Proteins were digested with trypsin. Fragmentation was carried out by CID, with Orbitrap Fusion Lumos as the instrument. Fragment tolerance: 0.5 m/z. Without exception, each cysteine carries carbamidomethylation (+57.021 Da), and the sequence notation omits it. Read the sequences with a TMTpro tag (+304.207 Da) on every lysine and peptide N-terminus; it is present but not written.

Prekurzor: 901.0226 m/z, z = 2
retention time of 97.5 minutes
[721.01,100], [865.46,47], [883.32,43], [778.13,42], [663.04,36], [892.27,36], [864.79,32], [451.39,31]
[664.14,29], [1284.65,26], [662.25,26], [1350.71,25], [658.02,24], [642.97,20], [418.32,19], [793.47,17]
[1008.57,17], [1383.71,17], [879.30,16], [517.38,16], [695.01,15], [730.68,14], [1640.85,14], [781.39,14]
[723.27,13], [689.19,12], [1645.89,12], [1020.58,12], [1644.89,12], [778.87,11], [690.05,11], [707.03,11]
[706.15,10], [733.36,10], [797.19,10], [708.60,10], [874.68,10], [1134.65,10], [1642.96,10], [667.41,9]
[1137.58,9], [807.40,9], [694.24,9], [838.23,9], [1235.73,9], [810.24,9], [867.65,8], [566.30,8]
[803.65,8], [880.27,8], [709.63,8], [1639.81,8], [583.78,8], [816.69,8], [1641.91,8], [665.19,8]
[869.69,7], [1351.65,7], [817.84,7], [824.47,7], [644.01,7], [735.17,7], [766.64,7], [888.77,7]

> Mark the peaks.
b1 = 418.32; y1 = 451.39; b2 = 517.38; y2 = 566.30; y8^2+ = 642.97; y3 = 667.41; y4 = 781.39; b4 = 793.47; parent-H2O^2+ = 892.27; y6 = 1008.57; b6 = 1020.58; b7 = 1134.65; y7 = 1137.58; b8 = 1235.73; y8 = 1284.65; b9 = 1350.71; b9 isotope = 1351.65; y9 = 1383.71

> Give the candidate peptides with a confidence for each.
1. LVFENLNTDK - high, 99%

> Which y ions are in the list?
y1, y2, y3, y4, y6, y7, y8 and y9.